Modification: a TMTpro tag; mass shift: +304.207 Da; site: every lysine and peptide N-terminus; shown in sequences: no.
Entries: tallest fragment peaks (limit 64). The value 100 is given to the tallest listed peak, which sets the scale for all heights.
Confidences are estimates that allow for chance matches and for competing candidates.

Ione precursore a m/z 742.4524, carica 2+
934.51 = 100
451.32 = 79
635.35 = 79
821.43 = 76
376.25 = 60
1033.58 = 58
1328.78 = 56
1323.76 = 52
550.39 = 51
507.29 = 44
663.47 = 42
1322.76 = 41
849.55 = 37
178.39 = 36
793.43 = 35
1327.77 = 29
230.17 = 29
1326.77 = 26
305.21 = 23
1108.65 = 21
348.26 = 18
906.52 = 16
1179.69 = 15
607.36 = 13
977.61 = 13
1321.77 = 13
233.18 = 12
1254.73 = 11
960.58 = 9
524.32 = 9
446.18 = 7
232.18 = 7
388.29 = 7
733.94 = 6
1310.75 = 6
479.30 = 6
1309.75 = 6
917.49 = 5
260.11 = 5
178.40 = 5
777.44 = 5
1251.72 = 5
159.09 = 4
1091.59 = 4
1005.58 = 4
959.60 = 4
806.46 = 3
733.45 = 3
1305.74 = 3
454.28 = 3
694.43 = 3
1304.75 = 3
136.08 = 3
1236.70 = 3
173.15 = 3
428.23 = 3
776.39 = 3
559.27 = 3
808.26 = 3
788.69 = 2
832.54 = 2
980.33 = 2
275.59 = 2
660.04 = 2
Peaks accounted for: y1+ (451.32), y2+ (550.39), y3+ (663.47), y4+ (849.55), y5+ (977.61), y6+ (1108.65), b1+ (376.25), b2+ (507.29), b3+ (635.35), b4+ (821.43), b5+ (934.51), b6+ (1033.58), y5-NH3+ (960.58), b5-NH3+ (917.49), a1+ (348.26), a2+ (479.30), a3+ (607.36), a4+ (793.43), a5+ (906.52), a6+ (1005.58), parent-H2O++ (733.45), parent-NH3++ (733.94), int(MQ) (260.11), int(QWL) (428.23), int(MQW) (446.18), int(MQWL) (559.27), immonium W (159.09), tag ion (305.21)
Possible identities:
#1 AMQWLVK | high
Elemental formula: C57[13C]14H116N12[15N]4O15S; Calculated monoisotopic mass: 1482.8878 Da; Precursor error: +1.7 ppm; Matched intensity: 66%; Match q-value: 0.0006; Protein's organism: Saccharomyces cerevisiae; Residues the ladder does not order: none

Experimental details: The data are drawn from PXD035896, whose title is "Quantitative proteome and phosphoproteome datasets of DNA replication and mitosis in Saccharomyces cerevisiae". This sample is of Saccharomyces cerevisiae origin. The sample: strain: W303; material: cells; genotype: wild type; medium: YEPD (yeast extract, peptone, glucose); method: TMT isobaric labelling. Digestion enzyme: trypsin. Fragment ions were generated by HCD.